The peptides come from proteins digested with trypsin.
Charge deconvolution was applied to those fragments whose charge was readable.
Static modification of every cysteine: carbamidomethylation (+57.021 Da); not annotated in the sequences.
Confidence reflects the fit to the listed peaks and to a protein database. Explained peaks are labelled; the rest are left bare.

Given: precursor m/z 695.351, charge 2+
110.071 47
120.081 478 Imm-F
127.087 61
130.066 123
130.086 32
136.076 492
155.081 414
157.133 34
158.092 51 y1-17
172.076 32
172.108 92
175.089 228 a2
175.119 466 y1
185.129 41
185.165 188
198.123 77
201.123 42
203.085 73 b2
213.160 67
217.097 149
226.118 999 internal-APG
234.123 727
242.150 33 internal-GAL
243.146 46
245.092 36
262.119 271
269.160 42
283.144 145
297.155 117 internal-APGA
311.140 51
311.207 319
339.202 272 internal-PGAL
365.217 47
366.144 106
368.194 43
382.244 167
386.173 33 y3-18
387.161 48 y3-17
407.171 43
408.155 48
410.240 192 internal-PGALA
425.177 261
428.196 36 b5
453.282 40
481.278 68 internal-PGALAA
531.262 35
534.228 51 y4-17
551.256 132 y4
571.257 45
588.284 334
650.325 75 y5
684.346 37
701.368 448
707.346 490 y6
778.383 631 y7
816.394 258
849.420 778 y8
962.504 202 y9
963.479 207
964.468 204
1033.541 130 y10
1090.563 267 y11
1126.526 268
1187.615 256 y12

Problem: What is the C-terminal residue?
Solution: R = arginine.

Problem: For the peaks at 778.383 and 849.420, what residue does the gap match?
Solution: The step is 71.037; alanine (A) has residue mass 71.037 and matches it.

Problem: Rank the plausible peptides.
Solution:
- MAPGALAAGVFNDR	99%

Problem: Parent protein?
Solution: Sterol carrier protein 2 (SFRICE_014547, A0A2H1WL01, Spodoptera frugiperda), residues 112 to 125 (shared; other genes: 1).

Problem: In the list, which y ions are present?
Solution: y1, y4, y5, y6, y7, y8, y9, y10, y11 and y12.